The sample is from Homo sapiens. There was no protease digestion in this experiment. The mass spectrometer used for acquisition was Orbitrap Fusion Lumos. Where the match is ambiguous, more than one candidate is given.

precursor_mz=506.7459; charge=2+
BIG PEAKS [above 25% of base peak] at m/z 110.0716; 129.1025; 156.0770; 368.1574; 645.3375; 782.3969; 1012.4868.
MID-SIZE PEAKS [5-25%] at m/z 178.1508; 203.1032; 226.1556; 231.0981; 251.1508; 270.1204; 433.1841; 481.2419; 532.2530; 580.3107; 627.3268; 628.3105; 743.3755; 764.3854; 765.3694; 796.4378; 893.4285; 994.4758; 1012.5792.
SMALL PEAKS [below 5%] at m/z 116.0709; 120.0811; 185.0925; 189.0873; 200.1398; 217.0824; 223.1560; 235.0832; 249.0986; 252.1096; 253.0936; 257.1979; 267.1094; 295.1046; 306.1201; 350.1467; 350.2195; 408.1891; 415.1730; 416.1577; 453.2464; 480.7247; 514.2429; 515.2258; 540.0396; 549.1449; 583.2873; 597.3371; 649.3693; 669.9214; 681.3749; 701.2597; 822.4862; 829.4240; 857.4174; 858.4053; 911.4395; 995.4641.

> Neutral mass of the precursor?
1011.477 Da, calculated as (m/z − 1.00728) × 2.

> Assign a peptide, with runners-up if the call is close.
TEHLVYNH
How sure: confident, 99%

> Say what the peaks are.
mz,ion
110.0716,H immonium
156.0770,y1
203.1032,a2
223.1560,int(HL-CO)
231.0981,b2
249.0986,int(EH-H2O)
251.1508,int(HL)
252.1096,y2-H2O
253.0936,y2-NH3
267.1094,int(EH)
270.1204,y2
350.1467,b3-H2O
350.2195,int(HLV)
368.1574,b3
415.1730,y3-H2O
416.1577,y3-NH3
433.1841,y3
453.2464,a4
481.2419,b4
514.2429,y4-H2O
515.2258,y4-NH3
532.2530,y4
580.3107,b5
628.3105,y5-NH3
645.3375,y5
743.3755,b6
765.3694,y6-NH3
782.3969,y6
829.4240,a7
857.4174,b7
893.4285,y7-H2O
911.4395,y7
1012.4868,p

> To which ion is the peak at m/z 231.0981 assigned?
m/z 231.0981 is b2: the first 2 residues (TE), charge 1+.

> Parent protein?
Kunitz-type protease inhibitor 1 (SPINT1, O43278), residues 517 to 524.

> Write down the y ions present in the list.
y1, y2, y3, y4, y5, y6 and y7.